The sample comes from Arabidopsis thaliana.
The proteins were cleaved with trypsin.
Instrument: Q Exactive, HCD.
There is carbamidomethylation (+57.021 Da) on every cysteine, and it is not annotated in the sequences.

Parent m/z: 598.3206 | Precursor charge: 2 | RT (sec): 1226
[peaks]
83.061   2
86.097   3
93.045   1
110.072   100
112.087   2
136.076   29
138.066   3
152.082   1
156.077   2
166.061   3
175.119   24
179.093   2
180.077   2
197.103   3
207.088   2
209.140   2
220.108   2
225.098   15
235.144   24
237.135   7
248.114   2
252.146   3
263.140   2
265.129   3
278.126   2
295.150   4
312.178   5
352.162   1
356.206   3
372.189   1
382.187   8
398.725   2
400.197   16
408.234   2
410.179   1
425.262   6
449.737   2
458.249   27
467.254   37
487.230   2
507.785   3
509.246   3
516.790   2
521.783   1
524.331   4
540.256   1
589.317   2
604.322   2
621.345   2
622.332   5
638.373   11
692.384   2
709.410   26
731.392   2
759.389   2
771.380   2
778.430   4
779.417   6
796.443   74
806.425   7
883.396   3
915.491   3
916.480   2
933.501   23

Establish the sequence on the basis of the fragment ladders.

A neutral mass of 1194.627 Da follows from the precursor at m/z 598.3206 with charge 2+.

y ions, from the C-terminus, starting at water plus a proton (19.018):
y1 175.119: +156.101 = R
y2 312.178: +137.059 = H
y3 425.262: +113.084 = L/I
y4 524.331: +99.069 = V
y5 638.373: +114.042 = N
y6 709.410: +71.037 = A
y7 796.443: +87.033 = S
y8 933.501: +137.058 = H
MH+ minus the last y ion: 262.13 = possibly V + Y

b series, N-terminal end first, starting from the mass of a proton (1.007):
b2 263.140: +262.133 = possibly V + Y
b3 400.197: +137.057 = H
b4 487.230: +87.033 = S
b? 771.380: +284.150 = possibly Q + R
From the last b ion up to MH+ less water: 406.24 = an unread stretch

From these steps alone: [262.133 Da]HSANVLHR. L = Leu or Ile.

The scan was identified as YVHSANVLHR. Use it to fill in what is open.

YV accounts for the 262.133 gap (calc. 262.132).
Its calculated mass is 1194.626 Da, and the precursor gives 1194.627.

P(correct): 0.99
Fragment annotation: 86.097 immonium L/I | 110.072 immonium H | 112.087 immonium R-NH3 | 136.076 immonium Y | 175.119 y1 | 197.103 int. HS-CO | 207.088 int. HS-H2O | 209.140 int. VH-CO | 225.098 int. HS | 235.144 a2 | 237.135 int. VH | 263.140 b2 | 295.150 y2-NH3 | 312.178 y2 | 372.189 int. SANV | 382.187 b3-H2O | 398.725 y7^2+ | 400.197 b3 | 408.234 y3-NH3 | 410.179 int. HSAN | 425.262 y3 | 458.249 y8-H2O^2+ | 467.254 y8^2+ | 487.230 b4 | 507.785 y9-H2O^2+ | 516.790 y9^2+ | 524.331 y4 | 540.256 b5-H2O | 589.317 p-H2O^2+ | 621.345 y5-NH3 | 638.373 y5 | 692.384 y6-NH3 | 709.410 y6 | 771.380 b7 | 778.430 y7-H2O | 779.417 y7-NH3 | 796.443 y7 | 915.491 y8-H2O | 916.480 y8-NH3 | 933.501 y8